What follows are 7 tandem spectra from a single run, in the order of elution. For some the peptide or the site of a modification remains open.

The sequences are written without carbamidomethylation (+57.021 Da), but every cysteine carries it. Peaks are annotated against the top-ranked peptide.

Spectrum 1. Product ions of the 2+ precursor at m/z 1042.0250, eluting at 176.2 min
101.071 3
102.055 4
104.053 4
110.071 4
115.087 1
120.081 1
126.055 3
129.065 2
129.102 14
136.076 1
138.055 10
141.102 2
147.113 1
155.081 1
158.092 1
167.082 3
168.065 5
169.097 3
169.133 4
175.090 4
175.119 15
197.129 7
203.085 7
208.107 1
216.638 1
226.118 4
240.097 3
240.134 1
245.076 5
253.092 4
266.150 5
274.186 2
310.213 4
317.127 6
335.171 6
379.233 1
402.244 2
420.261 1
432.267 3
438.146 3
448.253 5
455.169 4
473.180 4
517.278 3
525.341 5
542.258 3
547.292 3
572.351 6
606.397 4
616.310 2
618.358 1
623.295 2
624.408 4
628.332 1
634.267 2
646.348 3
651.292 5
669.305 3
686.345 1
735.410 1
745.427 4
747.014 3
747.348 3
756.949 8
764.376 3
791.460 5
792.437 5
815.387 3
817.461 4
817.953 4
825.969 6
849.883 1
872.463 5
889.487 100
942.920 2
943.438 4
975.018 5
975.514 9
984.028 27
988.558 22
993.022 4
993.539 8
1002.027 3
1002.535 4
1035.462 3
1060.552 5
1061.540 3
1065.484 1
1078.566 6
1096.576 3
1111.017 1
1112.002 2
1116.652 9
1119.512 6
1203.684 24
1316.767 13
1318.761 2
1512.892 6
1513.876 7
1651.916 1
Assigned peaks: y1 +R at 175.119; y2 +V at 274.186; y3 +Q at 402.244; y5 +GL at 572.351; y6 +Y at 735.410; y7 +G at 792.437; y8 +P at 889.487; y9 +V at 988.558; y10 +K at 1116.652; y11 +S at 1203.684; y12 +L at 1316.767; y14 +PV at 1512.892; y14 2+ at 756.949; b2 +MA at 203.085; b3 +N at 317.127; y1-NH3 at 158.092; y8-NH3 at 872.463; y15-H3PO4 2+ at 791.460; b5-H3PO4 at 473.180; b7-H3PO4 at 669.305; b11-H3PO4 at 1096.576; b14-H2O 2+ at 747.348; a2 at 175.090; int PG at 155.081; int PV-CO at 169.133; int PV at 197.129; int PVL at 310.213; int PVLSK at 525.341; int PGYGLQ at 616.310; int PVLSKV at 624.408; imm(Q) at 101.071; imm(M) at 104.053; imm(Y) at 136.076
Candidate sequences:
#1 MANSS(+79.97)PVLSKVPGYGLQVR (98%)
Intensity explained: 52%

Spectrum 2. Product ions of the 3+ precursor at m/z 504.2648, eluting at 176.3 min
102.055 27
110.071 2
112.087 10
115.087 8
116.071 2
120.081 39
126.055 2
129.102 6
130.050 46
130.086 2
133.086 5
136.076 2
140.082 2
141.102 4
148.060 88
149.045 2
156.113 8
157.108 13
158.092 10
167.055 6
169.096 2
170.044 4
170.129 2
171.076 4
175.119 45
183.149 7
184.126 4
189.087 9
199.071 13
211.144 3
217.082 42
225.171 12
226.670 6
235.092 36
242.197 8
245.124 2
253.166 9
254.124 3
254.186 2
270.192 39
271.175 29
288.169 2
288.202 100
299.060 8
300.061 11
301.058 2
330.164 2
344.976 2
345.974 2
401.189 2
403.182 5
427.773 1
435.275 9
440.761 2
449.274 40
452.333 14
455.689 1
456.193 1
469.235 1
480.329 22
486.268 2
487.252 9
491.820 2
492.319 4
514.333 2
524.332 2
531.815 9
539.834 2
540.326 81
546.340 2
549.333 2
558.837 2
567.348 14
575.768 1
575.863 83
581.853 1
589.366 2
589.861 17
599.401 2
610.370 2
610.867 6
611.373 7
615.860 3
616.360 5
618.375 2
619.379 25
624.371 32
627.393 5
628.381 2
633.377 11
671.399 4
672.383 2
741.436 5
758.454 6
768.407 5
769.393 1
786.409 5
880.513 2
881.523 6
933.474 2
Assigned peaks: y1 +E at 148.060; y2 +S at 235.092; b2 +RL at 270.192; b3 2+ +P at 184.126; b4 +I at 480.329; b5 +F at 627.393; b6 +N at 741.436; b7 2+ +R at 449.274; y1-H2O at 130.050; y2-H2O at 217.082; y4-H3PO4 at 403.182; y7-H3PO4 at 786.409; y8-H3PO4 at 933.474; b2-NH3 at 253.166; b3-H2O 2+ at 175.119; b5-NH3 at 610.370; b7-NH3 at 880.513; b7-NH3 2+ at 440.761; b9-H3PO4 2+ at 540.326; b10-H3PO4 2+ at 589.861; b11-H3PO4 2+ at 633.377; a2 at 242.197; a4 at 452.333; a5 at 599.401; int LP-CO at 183.149; int LP at 211.144; imm(E) at 102.055; imm(R-NH3) at 112.087; imm(F) at 120.081
Candidate sequences:
#1 RLPIFNRIS(+79.97)VSE (99%)
Intensity explained: 53%

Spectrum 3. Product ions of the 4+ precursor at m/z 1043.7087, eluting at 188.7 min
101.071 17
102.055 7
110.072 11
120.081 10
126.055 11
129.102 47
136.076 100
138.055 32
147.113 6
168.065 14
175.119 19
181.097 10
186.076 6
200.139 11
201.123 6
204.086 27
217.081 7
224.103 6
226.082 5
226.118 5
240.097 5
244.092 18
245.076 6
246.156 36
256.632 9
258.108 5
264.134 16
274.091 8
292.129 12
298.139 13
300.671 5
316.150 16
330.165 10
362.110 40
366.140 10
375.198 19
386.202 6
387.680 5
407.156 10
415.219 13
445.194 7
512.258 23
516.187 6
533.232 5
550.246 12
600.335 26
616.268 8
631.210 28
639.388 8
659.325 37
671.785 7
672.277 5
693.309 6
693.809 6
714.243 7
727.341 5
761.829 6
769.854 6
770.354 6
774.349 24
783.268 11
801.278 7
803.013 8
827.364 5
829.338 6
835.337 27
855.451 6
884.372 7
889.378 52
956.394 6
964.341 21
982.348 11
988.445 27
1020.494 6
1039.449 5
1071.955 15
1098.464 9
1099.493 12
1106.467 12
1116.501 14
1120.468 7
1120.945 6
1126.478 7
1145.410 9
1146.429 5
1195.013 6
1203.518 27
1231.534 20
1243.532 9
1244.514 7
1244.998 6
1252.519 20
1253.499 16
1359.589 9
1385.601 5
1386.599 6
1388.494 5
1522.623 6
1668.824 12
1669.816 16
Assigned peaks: y1 +R at 175.119; y2 +A at 246.156; y3 +E at 375.198; y4 +H at 512.258; y4 2+ at 256.632; y5 +F at 659.325; y5 2+ at 330.165; y6 +D at 774.349; y6 2+ at 387.680; y7 +D at 889.378; y7 2+ at 445.194; y8 +V at 988.445; y9 +Q at 1116.501; y10 +D at 1231.534; y10 2+ at 616.268; y11 +Q at 1359.589; y12 2+ +Y at 761.829; y18 2+ at 1071.955; y21 2+ +PPS(+79.97) at 1252.519; y21 3+ at 835.337; y29 3+ at 1106.467; b2 +AK at 200.139; b7 at 639.388; b9 +TD at 855.451; b14 at 1385.601; b14 2+ at 693.309; b17 +LGL at 1668.824; y9-NH3 at 1099.493; y9-NH3 2+ at 550.246; y11-NH3 2+ at 671.785; y19-H2O 2+ at 1146.429; y21-H3PO4 2+ at 1203.518; b16-NH3 2+ at 769.854; precursor-NH3 4+ at 1039.449; int TD at 217.081; int EN-H2O at 226.082; int AGP at 226.118; int EN at 244.092; int DE at 245.076; int YQ-CO at 264.134; int YQ at 292.129; int PPS(+79.97) at 362.110; int YQD at 407.156; int PPS(+79.97)PG at 516.187; int PPS(+79.97)PGD at 631.210; imm(Q) at 101.071; imm(E) at 102.055; imm(H) at 110.072; imm(F) at 120.081; imm(Y) at 136.076; b14 2+ M+1 at 693.809; b16-NH3 2+ M+1 at 770.354; b14 M+1 at 1386.599; b17 M+1 at 1669.816
Candidate sequences:
#1 AKAGPTLTDENGDDLGLPPS(+79.97)PGDTSYYQDQVDDFHEAR (90%)
Intensity explained: 64%

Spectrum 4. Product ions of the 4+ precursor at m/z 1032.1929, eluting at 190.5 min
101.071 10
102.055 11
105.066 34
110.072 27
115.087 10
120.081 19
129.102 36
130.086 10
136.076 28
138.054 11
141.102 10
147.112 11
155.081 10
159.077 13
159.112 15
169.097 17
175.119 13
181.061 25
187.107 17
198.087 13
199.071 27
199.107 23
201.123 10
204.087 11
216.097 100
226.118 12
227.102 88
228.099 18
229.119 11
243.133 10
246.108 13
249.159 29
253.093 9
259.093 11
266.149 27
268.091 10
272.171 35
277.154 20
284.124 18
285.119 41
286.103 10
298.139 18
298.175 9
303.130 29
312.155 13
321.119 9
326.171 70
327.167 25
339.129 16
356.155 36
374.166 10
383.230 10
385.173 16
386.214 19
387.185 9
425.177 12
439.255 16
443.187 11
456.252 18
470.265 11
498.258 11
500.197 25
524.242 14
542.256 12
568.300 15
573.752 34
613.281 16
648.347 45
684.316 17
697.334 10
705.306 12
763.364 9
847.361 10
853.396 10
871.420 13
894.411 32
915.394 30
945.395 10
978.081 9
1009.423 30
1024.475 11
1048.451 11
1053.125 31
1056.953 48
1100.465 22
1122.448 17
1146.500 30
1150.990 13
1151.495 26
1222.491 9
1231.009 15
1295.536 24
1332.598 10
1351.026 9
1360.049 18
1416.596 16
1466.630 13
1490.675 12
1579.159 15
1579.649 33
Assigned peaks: y1 +R at 175.119; y2 +P at 272.171; y3 +N at 386.214; y5 +YV at 648.347; y6 +D at 763.364; y7 +M at 894.411; y9 +HD at 1146.500; y9 2+ at 573.752; y11 +SV at 1332.598; y13 +SA at 1490.675; y16 2+ +HSD at 915.394; y19 2+ +PAD at 1056.953; y20 2+ +S at 1100.465; y21 2+ +T at 1150.990; y22 2+ +C at 1231.009; y23 2+ +E at 1295.536; y24 2+ +E at 1360.049; y25 2+ +L at 1416.596; y28 2+ +PEV at 1579.159; y28 3+ at 1053.125; b2 +SQ at 216.097; b3 +S at 303.130; b4 +A at 374.166; y22-NH3 2+ at 1222.491; b2-H2O at 198.087; b2-NH3 at 199.071; b3-H2O at 285.119; b3-NH3 at 286.103; b4-H2O at 356.155; b5-H2O at 443.187; b6-H2O at 542.256; b9-H3PO4 at 871.420; int PA-CO at 141.102; int SA at 159.077; int SV-CO at 159.112; int PA at 169.097; int SV at 187.107; int PE-CO at 199.107; int VE-CO at 201.123; int PE at 227.102; int SAS-H2O at 228.099; int VE at 229.119; int LE at 243.133; int SAS at 246.108; int DH at 253.093; int EE at 259.093; int PAD at 284.124; int PEV at 326.171; int ASVE at 387.185; int IPEV at 439.255; int PEVLE at 568.300; imm(Q) at 101.071; imm(E) at 102.055; imm(H) at 110.072; imm(Y) at 136.076; y21 2+ M+1 at 1151.495; y28 2+ M+1 at 1579.649
Candidate sequences:
#1 SQSASVES(+79.97)IPEVLEECTSPADHSDSASVHDMDYVNPR (90%)
#2 SQSAS(+79.97)VESIPEVLEECTSPADHSDSASVHDMDYVNPR (10%)
The site of the modification is ambiguous.
Intensity explained: 66%

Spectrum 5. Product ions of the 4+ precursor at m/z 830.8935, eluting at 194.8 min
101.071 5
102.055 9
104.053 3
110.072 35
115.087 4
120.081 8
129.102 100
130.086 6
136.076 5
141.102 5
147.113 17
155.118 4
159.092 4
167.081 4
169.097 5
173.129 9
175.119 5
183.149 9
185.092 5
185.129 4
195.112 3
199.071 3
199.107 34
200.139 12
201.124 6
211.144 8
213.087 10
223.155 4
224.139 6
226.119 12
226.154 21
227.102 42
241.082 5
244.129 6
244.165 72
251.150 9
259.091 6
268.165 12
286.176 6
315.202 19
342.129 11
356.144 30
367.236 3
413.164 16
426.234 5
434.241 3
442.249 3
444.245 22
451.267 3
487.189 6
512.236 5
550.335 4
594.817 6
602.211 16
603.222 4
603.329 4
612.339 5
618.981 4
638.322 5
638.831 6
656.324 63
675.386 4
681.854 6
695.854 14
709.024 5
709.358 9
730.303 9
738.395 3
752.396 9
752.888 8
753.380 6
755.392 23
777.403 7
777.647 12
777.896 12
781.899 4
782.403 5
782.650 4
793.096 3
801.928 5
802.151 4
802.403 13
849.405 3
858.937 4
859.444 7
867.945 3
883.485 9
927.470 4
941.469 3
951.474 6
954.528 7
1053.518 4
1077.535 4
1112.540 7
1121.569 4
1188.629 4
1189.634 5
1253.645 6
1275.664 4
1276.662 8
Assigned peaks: y1 +K at 147.113; y2 +P at 244.165; y3 +A at 315.202; y4 +E at 444.245; y6 +PD at 656.324; y7 +V at 755.392; y8 +K at 883.485; y8 2+ at 442.249; y9 +A at 954.528; b2 +PE at 227.102; b3 +E at 356.144; b4 +M at 487.189; b5 +D at 602.211; b6 +K at 730.303; b9 +PLI at 1053.518; b11 +SL at 1253.645; b12 2+ +H at 695.854; b13 2+ +L at 752.396; b14 2+ +V at 801.928; b15 2+ +D at 859.444; y1-H2O at 129.102; y1-NH3 at 130.086; y2-H2O at 226.154; y4-H2O at 426.234; y12-H3PO4 2+ at 612.339; b17-H3PO4 2+ at 951.474; a2 at 199.107; int AP-CO at 141.102; int AP at 169.097; int IS-CO at 173.129; int PL-CO at 183.149; int PD-CO at 185.092; int LA at 185.129; int AK at 200.139; int IS at 201.124; int PL at 211.144; int PD at 213.087; int LH-CO at 223.155; int EE-H2O at 241.082; int DK at 244.129; int LH at 251.150; int EE at 259.091; int PDE at 342.129; int PDEA at 413.164; int ISLH at 451.267; imm(E) at 102.055; imm(M) at 104.053; imm(H) at 110.072
Candidate sequences:
#1 PEEMDKPLISLHLVDS(+79.97)DSS(+79.97)LAKVPDEAPK (45%)
#2 PEEMDKPLISLHLVDS(+79.97)DS(+79.97)SLAKVPDEAPK (45%)
The site of the modification is ambiguous.

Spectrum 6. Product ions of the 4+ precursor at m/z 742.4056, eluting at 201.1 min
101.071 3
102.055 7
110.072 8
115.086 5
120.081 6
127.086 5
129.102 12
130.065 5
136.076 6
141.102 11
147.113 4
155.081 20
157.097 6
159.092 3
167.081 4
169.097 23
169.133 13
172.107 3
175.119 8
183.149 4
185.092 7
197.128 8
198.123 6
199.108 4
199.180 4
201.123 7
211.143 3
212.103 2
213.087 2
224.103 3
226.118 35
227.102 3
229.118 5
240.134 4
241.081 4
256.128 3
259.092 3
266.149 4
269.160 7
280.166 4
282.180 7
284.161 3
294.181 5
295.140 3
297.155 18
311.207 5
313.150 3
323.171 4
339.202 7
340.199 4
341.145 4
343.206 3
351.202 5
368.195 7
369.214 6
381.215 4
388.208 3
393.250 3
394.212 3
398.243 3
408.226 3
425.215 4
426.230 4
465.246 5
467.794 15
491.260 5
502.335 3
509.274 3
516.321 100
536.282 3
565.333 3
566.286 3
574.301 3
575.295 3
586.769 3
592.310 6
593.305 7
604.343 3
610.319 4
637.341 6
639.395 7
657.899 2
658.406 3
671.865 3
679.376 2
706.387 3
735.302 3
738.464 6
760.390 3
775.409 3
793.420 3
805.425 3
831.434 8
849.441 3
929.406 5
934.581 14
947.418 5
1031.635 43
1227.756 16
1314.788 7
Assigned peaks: y1 +R at 175.119; y4 +LTL at 502.335; y5 +H at 639.395; y6 +V at 738.464; y8 +PV at 934.581; y8 2+ at 467.794; y9 +P at 1031.635; y9 2+ at 516.321; y11 +PV at 1227.756; y12 +S at 1314.788; y12 2+ at 657.899; b9 at 947.418; b4-H3PO4 at 381.215; b5-H3PO4 at 509.274; b6-H3PO4 at 610.319; b9-H3PO4 at 849.441; b9-H2O at 929.406; int APG at 226.118; int PAA at 240.134; int SPV-H2O at 266.149; int PAL at 282.180; int SPV at 284.161; int PVP at 294.181; int AAPG at 297.155; int PLQ at 339.202; int PGAAA at 368.195; int PALS at 369.214; int VPPV at 393.250; int PGAAAG at 425.215; int PAAPGA at 465.246; int PALSPV at 565.333; imm(Q) at 101.071; imm(H) at 110.072; y12 2+ M+1 at 658.406
Candidate sequences:
#1 TS(+79.97)PLQTPAAPGAAAGPALSPVPPVVHLTLR (60%)
#2 TSPLQT(+79.97)PAAPGAAAGPALSPVPPVVHLTLR (20%)
#3 T(+79.97)SPLQTPAAPGAAAGPALSPVPPVVHLTLR (10%)
The site of the modification is ambiguous.

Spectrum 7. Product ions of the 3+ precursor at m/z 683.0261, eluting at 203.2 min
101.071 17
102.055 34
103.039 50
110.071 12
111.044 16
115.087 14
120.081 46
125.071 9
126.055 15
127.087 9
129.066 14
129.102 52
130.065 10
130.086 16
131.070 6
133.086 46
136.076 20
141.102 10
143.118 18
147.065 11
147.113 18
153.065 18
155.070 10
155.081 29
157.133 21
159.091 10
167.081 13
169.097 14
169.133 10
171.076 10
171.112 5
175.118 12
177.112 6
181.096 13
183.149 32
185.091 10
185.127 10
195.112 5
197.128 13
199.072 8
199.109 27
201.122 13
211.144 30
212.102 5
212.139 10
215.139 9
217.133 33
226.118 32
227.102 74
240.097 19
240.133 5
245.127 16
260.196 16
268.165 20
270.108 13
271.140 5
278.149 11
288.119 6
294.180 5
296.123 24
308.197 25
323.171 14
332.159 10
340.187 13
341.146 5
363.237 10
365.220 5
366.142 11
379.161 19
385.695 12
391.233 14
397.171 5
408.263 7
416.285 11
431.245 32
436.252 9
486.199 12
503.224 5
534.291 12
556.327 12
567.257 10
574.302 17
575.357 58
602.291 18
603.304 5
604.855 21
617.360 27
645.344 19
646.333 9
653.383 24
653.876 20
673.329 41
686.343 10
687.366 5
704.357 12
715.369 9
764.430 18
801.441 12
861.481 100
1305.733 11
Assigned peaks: y1 +K at 147.113; y2 +L at 260.196; y4 +GV at 416.285; y6 +SN at 617.360; y7 +F at 764.430; y8 +P at 861.481; y8 2+ at 431.245; b2 +AI at 185.127; b3 +T(+79.97) at 366.142; b6 +PPL at 673.329; y1-H2O at 129.102; y1-NH3 at 130.086; b3-H3PO4 at 268.165; b4-H3PO4 at 365.220; b6-H3PO4 at 575.357; b8-H3PO4 at 801.441; a2 at 157.133; int NGV at 271.140; int PPL at 308.197; int PFS at 332.159; int LPE at 340.187; int PFSNG at 503.224; int PPLPE at 534.291; int PFSNGV at 602.291; imm(E) at 102.055; imm(F) at 120.081
Candidate sequences:
#1 AIT(+79.97)PPLPESTVPFSNGVLK (99%)
Intensity explained: 36%

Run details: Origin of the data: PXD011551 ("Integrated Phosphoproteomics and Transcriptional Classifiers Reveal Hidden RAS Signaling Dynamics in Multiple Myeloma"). Organism(s): Homo sapiens. Sample conditions: health: multiple myeloma; strain: AMO-1; extract: phosphopeptide enrichment (Fe3+-IMAC). Protein digestion was performed with trypsin. For these measurements the instrument was Q Exactive Plus and fragmentation was done by HCD.